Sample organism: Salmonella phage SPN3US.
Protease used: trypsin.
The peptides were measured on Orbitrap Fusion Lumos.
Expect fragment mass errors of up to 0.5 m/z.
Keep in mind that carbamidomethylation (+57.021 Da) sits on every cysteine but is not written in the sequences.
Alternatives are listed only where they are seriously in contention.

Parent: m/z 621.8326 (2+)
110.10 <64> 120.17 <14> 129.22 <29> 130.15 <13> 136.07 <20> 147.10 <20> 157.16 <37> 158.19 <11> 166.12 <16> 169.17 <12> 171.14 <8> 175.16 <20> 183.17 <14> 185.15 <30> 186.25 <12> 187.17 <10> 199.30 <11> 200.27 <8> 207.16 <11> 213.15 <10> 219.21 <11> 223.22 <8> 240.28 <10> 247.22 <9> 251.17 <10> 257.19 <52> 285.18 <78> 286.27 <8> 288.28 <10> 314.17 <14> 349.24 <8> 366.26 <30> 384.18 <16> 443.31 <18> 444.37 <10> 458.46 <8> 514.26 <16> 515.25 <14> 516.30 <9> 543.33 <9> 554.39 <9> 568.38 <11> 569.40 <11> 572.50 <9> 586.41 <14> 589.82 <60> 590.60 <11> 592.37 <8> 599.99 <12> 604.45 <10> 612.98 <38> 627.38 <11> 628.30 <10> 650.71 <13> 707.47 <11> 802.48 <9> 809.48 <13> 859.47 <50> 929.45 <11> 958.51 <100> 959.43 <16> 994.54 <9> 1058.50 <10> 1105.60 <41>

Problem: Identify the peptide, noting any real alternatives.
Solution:
#1 HFVGSEIGQLR, 99%

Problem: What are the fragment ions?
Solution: 175.16 y1 +R; 288.28 y2 +L; 586.41 y5 +IGQ; 802.48 y7 +SE; 859.47 y8 +G; 958.51 y9 +V; 1105.60 y10 +F; 285.18 b2 +HF; 384.18 b3 +V; 157.16 y1-H2O; 366.26 b3-H2O; 809.48 b8-H2O; 257.19 a2; 612.98 p-H2O²⁺; 120.17 Imm-F; 959.43 y9 13C

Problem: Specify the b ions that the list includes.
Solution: b2 and b3.

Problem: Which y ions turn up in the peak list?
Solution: y1, y2, y5, y7, y8, y9 and y10.

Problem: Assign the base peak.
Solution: Ion y9 is the peak at m/z 958.51: the last 9 residues (VGSEIGQLR), charge 1+.